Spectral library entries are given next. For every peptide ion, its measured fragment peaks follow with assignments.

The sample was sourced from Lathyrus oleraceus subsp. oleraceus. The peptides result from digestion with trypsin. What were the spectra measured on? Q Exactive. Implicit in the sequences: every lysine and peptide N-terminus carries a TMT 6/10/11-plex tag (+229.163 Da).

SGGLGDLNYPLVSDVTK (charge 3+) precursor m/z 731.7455
119.049,3%
120.081,7%
136.076,44% <Y immonium>
175.119,4%
183.149,24% <int. PL-CO>
211.144,23% <int. PL>
228.134,3% <int. LN>
230.170,30% <intact tag>
253.247,35%
255.256,34%
257.261,28%
259.268,23%
261.123,3% <int. YP>
288.203,3%
310.212,4% <int. PLV>
317.202,6% <b1>
374.225,3% <b2>
376.275,26% <y1>
431.245,15% <b3>
477.323,38% <y2>
512.270,3% <int. PLVSD>
516.334,8% <a4>
544.329,18% <b4>
576.392,23% <y3>
601.351,9% <b5>
644.391,3%
691.418,11% <y4>
715.375,3%
716.377,100% <b6>
778.451,32% <y5>
829.461,20% <b7>
877.519,12% <y6>
898.484,3%
915.510,7% <a8>
925.494,3% <b8-H2O>
943.504,68% <b8>
990.604,4% <y7>
1078.573,13% <a9>
1087.655,8% <y8>
1106.570,21% <b9>
Assignment confidence: 99%